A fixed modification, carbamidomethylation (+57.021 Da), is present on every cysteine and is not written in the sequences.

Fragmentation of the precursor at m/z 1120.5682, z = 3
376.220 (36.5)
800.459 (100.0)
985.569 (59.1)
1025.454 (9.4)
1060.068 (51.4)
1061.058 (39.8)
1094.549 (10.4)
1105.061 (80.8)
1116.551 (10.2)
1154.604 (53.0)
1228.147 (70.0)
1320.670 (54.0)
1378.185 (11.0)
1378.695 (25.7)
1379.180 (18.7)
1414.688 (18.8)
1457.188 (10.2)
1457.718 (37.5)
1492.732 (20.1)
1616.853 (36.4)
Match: VLYASADGQFVMQGYLFQIQDGKPVNLTEK
Probability: 90%
Matched intensity: 73%; Backbone bonds with an ion: 10 of 29
Fragment ions: y7 800.459 | y9 985.569 | y14 1616.853 | y19²⁺ 1105.061 | y20²⁺ 1154.604 | y21²⁺ 1228.147 | y23²⁺ 1320.670 | y24²⁺ 1378.185 | y27²⁺ 1492.732 | b3 376.220 | b25²⁺ 1378.695

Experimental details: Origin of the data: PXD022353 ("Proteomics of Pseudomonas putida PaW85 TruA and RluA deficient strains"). Sample: Pseudomonas putida KT2440. Sample details: strain: PaW85 (KT2440 isogenic); material: whole cells; genotype: wild type; medium: M9 glucose + casamino acids; time: mid-log phase. Proteins were digested with trypsin. The peptides were measured on LTQ Orbitrap XL.